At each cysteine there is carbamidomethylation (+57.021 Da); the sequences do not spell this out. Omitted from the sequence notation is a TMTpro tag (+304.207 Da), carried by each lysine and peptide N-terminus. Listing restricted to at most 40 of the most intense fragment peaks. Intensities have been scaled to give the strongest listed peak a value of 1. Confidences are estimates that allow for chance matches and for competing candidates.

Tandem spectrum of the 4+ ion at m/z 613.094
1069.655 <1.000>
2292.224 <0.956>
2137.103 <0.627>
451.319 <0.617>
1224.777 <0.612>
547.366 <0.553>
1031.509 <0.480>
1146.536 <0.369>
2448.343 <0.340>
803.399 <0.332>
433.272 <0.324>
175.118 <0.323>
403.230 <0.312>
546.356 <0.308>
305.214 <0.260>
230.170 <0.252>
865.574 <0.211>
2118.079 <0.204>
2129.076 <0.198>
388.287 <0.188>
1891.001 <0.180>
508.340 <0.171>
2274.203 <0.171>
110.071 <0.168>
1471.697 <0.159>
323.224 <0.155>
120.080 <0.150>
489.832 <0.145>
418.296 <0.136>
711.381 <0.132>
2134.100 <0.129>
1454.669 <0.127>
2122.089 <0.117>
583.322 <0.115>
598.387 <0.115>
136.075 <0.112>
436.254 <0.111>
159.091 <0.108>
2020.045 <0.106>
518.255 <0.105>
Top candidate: QKLPLDDLDREDEVR, high
Modified residues: only the fixed ones
Molecular formula: C93[13C]14H179N25[15N]4O35
Calculated monoisotopic mass: 2448.3469 Da
Share of listed intensity explained: 28%
Bonds covered: 9 of 14
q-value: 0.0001
Taxon: Mus musculus
Order not shown by the fragments: P4-D6, L8-D9, R10-E11, E13-V14
Peaks accounted for: 175.12 [y1], 305.21 [intact tag], 403.23 [y3], 433.27 [b1], 489.83 [b3^2+], 518.26 [y4], 803.40 [y6], 865.57 [b2], 1031.51 [y8], 1146.54 [y9], 1454.67 [y12-NH3], 1471.70 [y12]

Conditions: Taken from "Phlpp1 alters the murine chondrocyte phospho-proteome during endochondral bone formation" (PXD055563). This sample is of Mus musculus origin. Conditions of this sample: material: chondrocytes; extract: total protein (unenriched); fraction: 12. The digesting enzyme was trypsin. Acquisition was done on Orbitrap Fusion Lumos.